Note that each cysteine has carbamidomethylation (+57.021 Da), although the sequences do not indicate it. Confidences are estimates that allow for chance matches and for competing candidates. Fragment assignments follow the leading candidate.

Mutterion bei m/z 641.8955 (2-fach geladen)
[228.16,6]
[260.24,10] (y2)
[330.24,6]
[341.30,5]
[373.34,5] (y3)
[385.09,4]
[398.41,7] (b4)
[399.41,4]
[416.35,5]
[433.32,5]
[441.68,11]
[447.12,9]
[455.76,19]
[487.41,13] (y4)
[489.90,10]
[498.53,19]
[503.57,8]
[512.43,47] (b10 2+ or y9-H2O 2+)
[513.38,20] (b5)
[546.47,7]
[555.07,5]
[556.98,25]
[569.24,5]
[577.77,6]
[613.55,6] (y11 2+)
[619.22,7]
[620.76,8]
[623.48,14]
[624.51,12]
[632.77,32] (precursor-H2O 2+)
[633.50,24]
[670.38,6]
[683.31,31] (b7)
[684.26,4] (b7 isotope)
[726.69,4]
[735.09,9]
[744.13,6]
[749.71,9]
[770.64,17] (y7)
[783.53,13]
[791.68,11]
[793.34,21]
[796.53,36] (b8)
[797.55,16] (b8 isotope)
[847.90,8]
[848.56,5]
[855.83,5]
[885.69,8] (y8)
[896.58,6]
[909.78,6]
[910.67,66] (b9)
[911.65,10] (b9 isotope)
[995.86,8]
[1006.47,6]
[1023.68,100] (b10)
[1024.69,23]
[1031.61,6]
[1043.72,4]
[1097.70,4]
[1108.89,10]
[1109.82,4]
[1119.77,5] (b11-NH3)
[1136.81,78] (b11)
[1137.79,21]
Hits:
1. GAIRDGLINLIK | 0.50
2. GAIRDGLINIIK | 0.50
Mass alone cannot separate the I and L versions.
Measured neutral mass: 1281.776 Da

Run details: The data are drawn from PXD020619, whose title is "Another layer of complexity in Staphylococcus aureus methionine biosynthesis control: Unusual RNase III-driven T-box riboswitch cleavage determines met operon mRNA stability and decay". Sample species: Staphylococcus aureus subsp. aureus str. Newman. The sample: strain: Newman; material: cells; medium: chemically defined medium without methionine; treatment: methionine addition after methionine deprivation; dose: 10 mM methionine. Proteolysis: trypsin. Fragment tolerance: 0.5 m/z.